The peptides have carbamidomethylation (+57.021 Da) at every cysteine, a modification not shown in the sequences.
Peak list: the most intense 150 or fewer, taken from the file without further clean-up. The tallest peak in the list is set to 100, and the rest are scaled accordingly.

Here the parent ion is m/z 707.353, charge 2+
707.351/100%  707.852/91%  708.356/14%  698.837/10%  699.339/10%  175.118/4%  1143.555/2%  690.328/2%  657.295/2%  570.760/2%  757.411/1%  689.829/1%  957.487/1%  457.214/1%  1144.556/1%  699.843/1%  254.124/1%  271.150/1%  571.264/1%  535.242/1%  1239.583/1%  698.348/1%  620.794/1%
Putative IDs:
#1 NRGEAEFHQAVR [99%]
Molecular formula: C59H92N22O19 | Observed mass: 1412.691 Da
Fragment annotation:
y1: 175.118
y6: 757.411
y8: 957.487
y10: 1143.555
b2: 271.150
b4: 457.214
b6: 657.295
b9^2+: 535.242
b10^2+: 570.760
b11: 1239.583
b2-NH3: 254.124
prec-H2O^2+: 698.348
prec-NH3^2+: 698.837
prec^2+: 707.351
b10^2+ M+1: 571.264
prec-NH3^2+ M+1: 699.339
prec-NH3^2+ M+2: 699.843
prec^2+ M+1: 707.852
prec^2+ M+2: 708.356
y10 M+1: 1144.556

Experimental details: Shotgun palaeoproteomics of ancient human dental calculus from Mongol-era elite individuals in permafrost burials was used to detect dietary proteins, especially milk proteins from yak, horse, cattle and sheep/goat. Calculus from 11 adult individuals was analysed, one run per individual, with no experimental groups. Experimental condition: organism: Homo sapiens; material: dental calculus (archaeological); extract: SP3 protein extraction, trypsin digest. Digestion of the proteins employed trypsin.